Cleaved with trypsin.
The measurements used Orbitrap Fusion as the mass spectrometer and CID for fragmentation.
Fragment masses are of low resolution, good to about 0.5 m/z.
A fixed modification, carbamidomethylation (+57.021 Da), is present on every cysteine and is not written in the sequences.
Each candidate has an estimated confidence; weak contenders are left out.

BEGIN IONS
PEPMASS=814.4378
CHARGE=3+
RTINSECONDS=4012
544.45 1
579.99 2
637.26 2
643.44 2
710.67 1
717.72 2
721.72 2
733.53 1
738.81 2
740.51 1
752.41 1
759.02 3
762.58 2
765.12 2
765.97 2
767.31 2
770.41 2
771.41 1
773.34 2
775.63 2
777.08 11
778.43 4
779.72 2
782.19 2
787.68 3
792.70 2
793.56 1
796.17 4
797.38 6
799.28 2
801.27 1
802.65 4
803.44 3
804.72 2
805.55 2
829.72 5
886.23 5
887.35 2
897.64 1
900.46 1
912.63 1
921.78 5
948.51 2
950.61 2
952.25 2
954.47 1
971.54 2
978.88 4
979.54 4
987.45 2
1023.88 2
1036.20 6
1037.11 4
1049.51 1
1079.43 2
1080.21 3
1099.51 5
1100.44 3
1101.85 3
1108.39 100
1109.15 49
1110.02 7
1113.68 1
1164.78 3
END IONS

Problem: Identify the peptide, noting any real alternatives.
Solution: {"LIGSDNAIEWIAAGKENGAAEALK": "near certain, 99%"}

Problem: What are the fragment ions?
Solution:
777.08: y23+++
829.72: y16++
886.23: y17++
921.78: y18++
1036.20: y20++
1099.51: b10
1100.44: b10 iso1
1108.39: y22++
1164.78: y23++

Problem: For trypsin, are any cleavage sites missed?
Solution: Missed after K15; count 1.

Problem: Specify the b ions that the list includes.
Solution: b10.

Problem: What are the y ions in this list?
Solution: y16, y17, y18, y20, y22 and y23.

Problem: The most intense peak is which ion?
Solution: For m/z 1108.39, the assignment is y22++: the last 22 residues (GSDNAIEWIAAGKENGAAEALK), charge 2+.